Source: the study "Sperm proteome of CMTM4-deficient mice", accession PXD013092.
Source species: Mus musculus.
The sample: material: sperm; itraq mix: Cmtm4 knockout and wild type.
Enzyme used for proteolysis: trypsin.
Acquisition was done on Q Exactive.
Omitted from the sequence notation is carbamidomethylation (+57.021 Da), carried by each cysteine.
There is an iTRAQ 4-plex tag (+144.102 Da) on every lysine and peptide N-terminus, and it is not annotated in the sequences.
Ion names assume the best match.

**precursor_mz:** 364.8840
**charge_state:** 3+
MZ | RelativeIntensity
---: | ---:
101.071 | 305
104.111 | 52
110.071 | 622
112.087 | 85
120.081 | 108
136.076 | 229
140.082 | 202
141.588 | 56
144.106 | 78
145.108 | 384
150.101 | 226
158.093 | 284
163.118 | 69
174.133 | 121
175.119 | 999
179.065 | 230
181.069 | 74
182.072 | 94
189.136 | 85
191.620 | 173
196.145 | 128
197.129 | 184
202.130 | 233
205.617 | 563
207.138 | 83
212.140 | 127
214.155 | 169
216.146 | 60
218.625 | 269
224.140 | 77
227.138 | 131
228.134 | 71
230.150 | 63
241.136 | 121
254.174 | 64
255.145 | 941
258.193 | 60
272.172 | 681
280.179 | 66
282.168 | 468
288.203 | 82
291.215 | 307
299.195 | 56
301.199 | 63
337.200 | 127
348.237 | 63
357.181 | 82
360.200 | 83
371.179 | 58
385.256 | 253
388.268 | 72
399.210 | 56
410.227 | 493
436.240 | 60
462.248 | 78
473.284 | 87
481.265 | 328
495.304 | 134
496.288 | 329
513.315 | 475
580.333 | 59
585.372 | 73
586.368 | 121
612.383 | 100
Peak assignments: y1 175.12, y2 272.17, y3 385.26, y4 513.32, y5 612.38, b1 282.17, b1 2+ 141.59, b2 410.23, b2 2+ 205.62, b3 481.27, b3 2+ 241.14, b4 580.33, y1-NH3 158.09, y2-NH3 255.15, y4-H2O 495.30, y4-NH3 496.29, a1 254.17, internal-VQ 228.13, imm Q 101.07, imm H 110.07, imm R-NH3 112.09, intact tag 145.11
Shortlist:
- HQAVQLPR 0.99
Mods: only the fixed ones
Elemental formula: C45[13C]3H81N16[15N]O12
Calculated monoisotopic mass: 1091.6322 Da
Mass error: -1.8 ppm
Explained intensity: 62%
Cleavages seen: 7 of 7
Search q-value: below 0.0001
Species: Mus musculus
Order not fixed by the main ion series: none